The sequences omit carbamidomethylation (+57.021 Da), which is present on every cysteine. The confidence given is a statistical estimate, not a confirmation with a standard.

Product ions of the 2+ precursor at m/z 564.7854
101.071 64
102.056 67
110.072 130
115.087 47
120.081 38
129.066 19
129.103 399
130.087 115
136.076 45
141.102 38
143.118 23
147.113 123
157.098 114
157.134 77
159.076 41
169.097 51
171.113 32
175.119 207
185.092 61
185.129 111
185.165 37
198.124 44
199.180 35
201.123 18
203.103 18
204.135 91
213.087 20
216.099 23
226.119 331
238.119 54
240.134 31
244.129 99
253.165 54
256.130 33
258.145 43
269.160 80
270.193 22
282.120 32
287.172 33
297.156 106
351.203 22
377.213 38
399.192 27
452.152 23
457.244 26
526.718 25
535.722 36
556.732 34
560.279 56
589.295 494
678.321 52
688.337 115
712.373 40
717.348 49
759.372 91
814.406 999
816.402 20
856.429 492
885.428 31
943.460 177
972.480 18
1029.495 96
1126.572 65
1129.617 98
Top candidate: VGSAPQPDTTR [99%]
Modified residues: none; Bonds covered: 8 of 10; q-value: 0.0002; From protein: Uncharacterized protein (Tb10.61.2430, Q388G8); Position in protein: 140-150
What each peak is:
101.071 64 immonium Q
102.056 67 none
110.072 130 none
115.087 47 none
120.081 38 none
129.066 19 none
129.103 399 a2
130.087 115 none
136.076 45 none
141.102 38 int. AP-CO
143.118 23 none
147.113 123 none
157.098 114 b2
157.134 77 none
159.076 41 int. SA
169.097 51 int. AP
171.113 32 none
175.119 207 y1
185.092 61 int. PD-CO
185.129 111 none
185.165 37 none
198.124 44 none
199.180 35 none
201.123 18 none
203.103 18 int. TT
204.135 91 none
213.087 20 int. PD
216.099 23 int. GSA
226.119 331 b3-H2O
238.119 54 int. SAP-H2O
240.134 31 none
244.129 99 b3
253.165 54 none
256.130 33 int. SAP
258.145 43 none
269.160 80 none
270.193 22 none
282.120 32 none
287.172 33 none
297.156 106 b4-H2O
351.203 22 none
377.213 38 y3
399.192 27 y7-NH3 2+
452.152 23 none
457.244 26 none
526.718 25 none
535.722 36 none
556.732 34 none
560.279 56 none
589.295 494 y5
678.321 52 none
688.337 115 none
712.373 40 none
717.348 49 y6
759.372 91 none
814.406 999 y7
816.402 20 none
856.429 492 none
885.428 31 none
943.460 177 none
972.480 18 y9
1029.495 96 y10
1126.572 65 none
1129.617 98 none

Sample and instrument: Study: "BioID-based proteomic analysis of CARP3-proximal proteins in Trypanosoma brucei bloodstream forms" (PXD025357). Sampled organism(s): Trypanosoma brucei. The study asks which proteins lie close to the flagellar tip protein CARP3, which is needed for social motility and tsetse fly salivary gland colonization in Trypanosoma brucei. Recorded for this sample: material: cells; time: bloodstream form. Peptides were produced with trypsin as the protease. What were the spectra measured on? Q Exactive. Fragment m/z values are singly charged equivalents where a charge could be assigned, and as recorded otherwise.